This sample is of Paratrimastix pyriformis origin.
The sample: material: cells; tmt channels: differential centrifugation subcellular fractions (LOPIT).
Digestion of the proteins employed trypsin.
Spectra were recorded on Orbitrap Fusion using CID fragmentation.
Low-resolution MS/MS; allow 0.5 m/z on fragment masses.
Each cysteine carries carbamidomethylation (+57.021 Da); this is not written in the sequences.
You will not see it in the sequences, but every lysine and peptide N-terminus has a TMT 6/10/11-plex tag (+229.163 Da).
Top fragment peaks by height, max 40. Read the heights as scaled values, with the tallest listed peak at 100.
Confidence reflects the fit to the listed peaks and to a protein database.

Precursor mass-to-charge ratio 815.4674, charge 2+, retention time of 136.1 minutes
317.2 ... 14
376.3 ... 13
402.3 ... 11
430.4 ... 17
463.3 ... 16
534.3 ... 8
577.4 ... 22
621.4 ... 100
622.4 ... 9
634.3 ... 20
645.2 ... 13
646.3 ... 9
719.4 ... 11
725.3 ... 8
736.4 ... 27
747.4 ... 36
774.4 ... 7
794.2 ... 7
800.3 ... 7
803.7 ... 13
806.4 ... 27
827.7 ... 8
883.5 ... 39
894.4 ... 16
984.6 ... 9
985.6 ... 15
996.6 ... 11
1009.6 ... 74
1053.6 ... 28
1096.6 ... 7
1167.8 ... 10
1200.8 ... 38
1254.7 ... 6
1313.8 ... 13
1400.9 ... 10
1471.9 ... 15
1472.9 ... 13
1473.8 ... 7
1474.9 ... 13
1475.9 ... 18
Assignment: SIFGIFDSASK
How sure: very high, 99%
Modifications: only the fixed ones; Chemical formula: C70[13C]8H122N14[15N]2O21; Calculated monoisotopic mass: 1628.9180 Da; Mass error: +1.4 ppm; Cleavages seen: 10 of 10; Source protein: Vacuolar protein sorting-associated protein 13a (PAPYR_9288, A0ABQ8UEC9); Position in protein: 2152-2162; Taxon: Paratrimastix pyriformis; Neutral mass: 1628.920 Da; Order taken from the database: none
Interpreted peaks: [(376.3, "y1"), (463.3, "y2"), (534.3, "y3"), (621.4, "y4"), (736.4, "y5"), (883.5, "y6"), (996.6, "y7"), (1053.6, "y8"), (1200.8, "y9"), (1313.8, "y10"), (317.2, "b1"), (430.4, "b2"), (577.4, "b3"), (634.3, "b4"), (747.4, "b5"), (894.4, "b6"), (1009.6, "b7"), (1096.6, "b8"), (1167.8, "b9"), (1254.7, "b10"), (719.4, "y5-NH3"), (402.3, "a2"), (806.4, "parent-H2O(2+)"), (622.4, "y4 M+1")]